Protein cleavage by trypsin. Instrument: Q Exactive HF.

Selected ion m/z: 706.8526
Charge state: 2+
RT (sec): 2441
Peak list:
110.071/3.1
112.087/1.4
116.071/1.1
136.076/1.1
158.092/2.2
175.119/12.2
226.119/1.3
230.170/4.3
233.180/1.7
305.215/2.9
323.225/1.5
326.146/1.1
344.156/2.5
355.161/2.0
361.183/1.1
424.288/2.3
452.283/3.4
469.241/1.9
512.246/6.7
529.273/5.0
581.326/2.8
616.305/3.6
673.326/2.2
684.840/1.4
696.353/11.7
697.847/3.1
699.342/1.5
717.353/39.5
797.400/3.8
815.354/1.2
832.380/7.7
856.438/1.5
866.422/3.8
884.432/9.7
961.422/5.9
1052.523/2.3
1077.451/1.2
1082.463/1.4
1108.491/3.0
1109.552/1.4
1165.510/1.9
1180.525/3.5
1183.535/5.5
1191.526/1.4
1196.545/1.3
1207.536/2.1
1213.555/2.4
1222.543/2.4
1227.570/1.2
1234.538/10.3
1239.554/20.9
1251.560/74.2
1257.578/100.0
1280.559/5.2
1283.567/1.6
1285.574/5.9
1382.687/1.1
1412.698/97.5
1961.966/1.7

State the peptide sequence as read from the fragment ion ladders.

The 2+ precursor ion, m/z 706.8526, has neutral mass 1411.691 Da.

Beginning at water plus a proton (19.018), read the y ions from the C-terminus:
y1 175.119: +156.101 = R
y? 361.183: +186.064 = a gap consistent with W, or A + D, or E + G
y? 529.273: +168.090 = a gap consistent with A + P
y? 616.305: +87.032 = S
y? 717.353: +101.048 = T
y? 832.380: +115.027 = D
y? 961.422: +129.042 = E
From the last y ion to the intact peptide (MH+): 451.28 = F with the terminal +304.21

b series | from N-terminus | start H+ (1.007):
b1 452.283: +451.276 = F with the terminal +304.21
b2 581.326: +129.043 = E
b3 696.353: +115.027 = D
b4 797.400: +101.047 = T
b5 884.432: +87.032 = S
b7 1052.523: +168.091 = a gap consistent with A + P
b8 1109.552: +57.029 = G
From the end of the b ladder to the whole peptide (MH+, less water): 285.14 = a gap consistent with E + R, or V + W

Given the precursor mass, the b ion at 1109.552 and the y ion at 175.119 break bonds that are 129.03 apart: E

What the steps support is [+304.2071]-FEDTS<168.091>GER; they leave the rest open.

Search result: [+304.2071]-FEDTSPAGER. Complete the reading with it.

PA weighs 168.090, for the gap of 168.091.
Total: 1411.690 Da calculated, 1411.691 Da from the precursor.

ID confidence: 0.99
Assignments: 112.09 -> Imm-R-NH3, 158.09 -> y1-NH3, 175.12 -> y1, 226.12 -> int PAG, 305.22 -> cleaved tag, 344.16 -> y3-NH3, 355.16 -> int PAGE, 361.18 -> y3, 424.29 -> a1, 452.28 -> b1, 512.25 -> y5-NH3, 529.27 -> y5, 581.33 -> b2, 616.31 -> y6, 696.35 -> b3, 697.85 -> p-H2O^2, 699.34 -> y7-H2O, 717.35 -> y7, 797.40 -> b4, 815.35 -> y8-NH3, 832.38 -> y8, 856.44 -> a5, 866.42 -> b5-H2O, 884.43 -> b5, 961.42 -> y9, 1052.52 -> b7, 1109.55 -> b8, 1412.70 -> p